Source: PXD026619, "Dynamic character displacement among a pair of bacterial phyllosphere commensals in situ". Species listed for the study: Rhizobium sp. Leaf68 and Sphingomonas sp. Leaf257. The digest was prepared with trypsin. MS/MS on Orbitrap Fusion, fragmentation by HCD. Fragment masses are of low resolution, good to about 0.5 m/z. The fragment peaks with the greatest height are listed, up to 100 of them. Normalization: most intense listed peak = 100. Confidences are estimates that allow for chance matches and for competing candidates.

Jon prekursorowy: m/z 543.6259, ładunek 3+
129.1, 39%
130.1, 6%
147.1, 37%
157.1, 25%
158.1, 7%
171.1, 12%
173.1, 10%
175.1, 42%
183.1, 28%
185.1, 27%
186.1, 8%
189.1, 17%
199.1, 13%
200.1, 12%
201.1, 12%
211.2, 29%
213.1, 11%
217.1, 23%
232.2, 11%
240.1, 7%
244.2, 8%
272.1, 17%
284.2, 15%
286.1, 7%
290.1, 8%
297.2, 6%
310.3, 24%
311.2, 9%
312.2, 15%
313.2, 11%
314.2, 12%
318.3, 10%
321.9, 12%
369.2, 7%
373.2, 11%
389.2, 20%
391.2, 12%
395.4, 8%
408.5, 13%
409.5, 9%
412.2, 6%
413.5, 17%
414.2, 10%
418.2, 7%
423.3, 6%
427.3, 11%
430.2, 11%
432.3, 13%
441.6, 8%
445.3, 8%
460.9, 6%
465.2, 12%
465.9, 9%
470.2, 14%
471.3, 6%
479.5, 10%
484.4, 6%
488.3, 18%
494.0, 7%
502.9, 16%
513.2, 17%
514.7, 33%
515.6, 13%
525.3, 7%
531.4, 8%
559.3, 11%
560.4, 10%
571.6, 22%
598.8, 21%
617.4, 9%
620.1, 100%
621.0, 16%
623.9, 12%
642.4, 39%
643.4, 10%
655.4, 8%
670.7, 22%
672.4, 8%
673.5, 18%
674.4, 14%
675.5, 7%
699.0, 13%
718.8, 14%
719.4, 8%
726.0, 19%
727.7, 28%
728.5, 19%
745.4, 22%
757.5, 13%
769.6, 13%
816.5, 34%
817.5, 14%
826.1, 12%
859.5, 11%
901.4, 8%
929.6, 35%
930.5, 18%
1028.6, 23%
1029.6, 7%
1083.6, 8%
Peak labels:
- 232.2: y2
- 432.3: y4
- 674.4: y6
- 745.4: y7
- 816.5: y8
- 929.6: y9
- 465.2: y9^2+
- 1028.6: y10
- 571.6: y11^2+
- 620.1: y12^2+
- 670.7: y13^2+
- 290.1: b3
- 391.2: b4
- 414.2: y4-H2O
- 272.1: b3-H2O
- 470.2: b5-H2O
- 147.1: a2
- 157.1: b2-H2O or y1-H2O
- 175.1: y1 or b2
- 514.7: y10^2+ or y15^3+
- 675.5: y6 M+1
- 817.5: y8 M+1
- 930.5: y9 M+1
- 1029.6: y10 M+1
Proposed sequence: SSDTPIVLAANKAEGR
Match probability: 99%
Formula: C68H117N21O25; Cleavages seen: 10 of 15; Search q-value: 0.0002; Protein: GTPase Der (der, A0ABU5LL73); Protein positions: 111-126